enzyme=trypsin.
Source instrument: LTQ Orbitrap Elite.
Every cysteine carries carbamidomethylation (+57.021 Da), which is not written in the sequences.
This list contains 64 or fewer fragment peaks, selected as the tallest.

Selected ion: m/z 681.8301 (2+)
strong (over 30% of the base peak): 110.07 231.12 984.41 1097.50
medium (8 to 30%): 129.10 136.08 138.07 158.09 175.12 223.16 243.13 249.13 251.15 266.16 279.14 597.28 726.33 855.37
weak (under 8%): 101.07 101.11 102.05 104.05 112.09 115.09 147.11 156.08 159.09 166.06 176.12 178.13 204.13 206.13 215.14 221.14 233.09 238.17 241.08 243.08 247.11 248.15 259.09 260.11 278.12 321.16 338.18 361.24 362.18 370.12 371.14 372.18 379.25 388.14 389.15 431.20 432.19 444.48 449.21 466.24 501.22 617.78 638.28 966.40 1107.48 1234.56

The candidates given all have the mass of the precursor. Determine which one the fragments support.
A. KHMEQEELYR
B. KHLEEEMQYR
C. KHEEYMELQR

(B)

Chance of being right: 99%
Annotated peaks:
110.07	imm H
1097.50	y(8)
984.41	y(7)
223.16	internal-HL-CO
175.12	y(1)
251.15	internal-HL
136.08	imm Y
855.37	y(6)
597.28	y(4)
158.09	y(1)-NH3
726.33	y(5)
266.16	b(2)
249.13	b(2)-NH3
243.13	internal-LE
259.09	internal-EE
321.16	y(2)-NH3
388.14	internal-EEE
260.11	internal-MQ
338.18	y(2)
112.09	imm R-NH3
1234.56	y(9)
104.05	imm M
966.40	y(7)-H2O
361.24	b(3)-H2O
370.12	internal-EEE-H2O
389.15	internal-EMQ
372.18	internal-LEE
501.22	internal-LEEE
617.78	y(9)++
241.08	internal-EE-H2O
449.21	b(7)++
379.25	b(3)
101.11	a(1)
101.07	imm Q
466.24	y(3)
215.14	internal-LE-CO
248.15	b(2)-H2O
102.05	imm E
238.17	a(2)
371.14	internal-EMQ-H2O